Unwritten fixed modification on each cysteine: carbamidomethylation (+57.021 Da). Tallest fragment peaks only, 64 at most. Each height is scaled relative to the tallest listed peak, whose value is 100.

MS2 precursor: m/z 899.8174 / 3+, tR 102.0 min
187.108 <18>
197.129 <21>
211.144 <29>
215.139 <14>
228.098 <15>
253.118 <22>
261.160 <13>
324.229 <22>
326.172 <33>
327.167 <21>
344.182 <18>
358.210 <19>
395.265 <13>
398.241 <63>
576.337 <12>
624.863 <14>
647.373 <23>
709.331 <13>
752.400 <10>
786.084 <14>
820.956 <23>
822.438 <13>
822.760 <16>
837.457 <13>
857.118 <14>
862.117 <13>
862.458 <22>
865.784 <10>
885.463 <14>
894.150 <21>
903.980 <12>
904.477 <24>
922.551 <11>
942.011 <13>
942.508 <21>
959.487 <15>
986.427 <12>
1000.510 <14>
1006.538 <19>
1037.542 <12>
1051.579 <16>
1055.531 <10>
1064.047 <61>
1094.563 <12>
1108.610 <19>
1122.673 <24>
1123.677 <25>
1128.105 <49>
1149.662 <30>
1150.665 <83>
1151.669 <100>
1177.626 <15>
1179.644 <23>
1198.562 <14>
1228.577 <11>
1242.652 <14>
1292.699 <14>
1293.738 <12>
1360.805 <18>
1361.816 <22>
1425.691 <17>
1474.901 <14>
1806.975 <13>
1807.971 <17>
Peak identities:
ion	m/z
y4	398.241
y11	1150.665
y15^2	820.956
y16^2	885.463
y17^2	942.011
y18^2	1006.538
y19^2	1064.047
y20^2	1128.105
y21^2	1177.626
y23^2	1292.699
b2	215.139
b3	344.182
b18^2	1037.542
y2-NH3	187.108
y19-NH3^2	1055.531
b2-H2O	197.129
b3-H2O	326.172
b17-NH3^2	1000.510
prec-NH3^3	894.150
int. PLL	324.229
y17^2 M+1	942.508
y11 M+1	1151.669
Suggested sequence: LTEVKDELEPLLELVEQGIIPPGK with a potassium ion in place of a proton (+37.956 Da); the site is not settled, probability 90%
Observed mass: 2696.430 Da

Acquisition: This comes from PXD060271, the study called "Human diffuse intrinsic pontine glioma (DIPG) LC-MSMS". Taxon: Homo sapiens. Protease: trypsin. Spectra were recorded on Q Exactive HF using HCD fragmentation.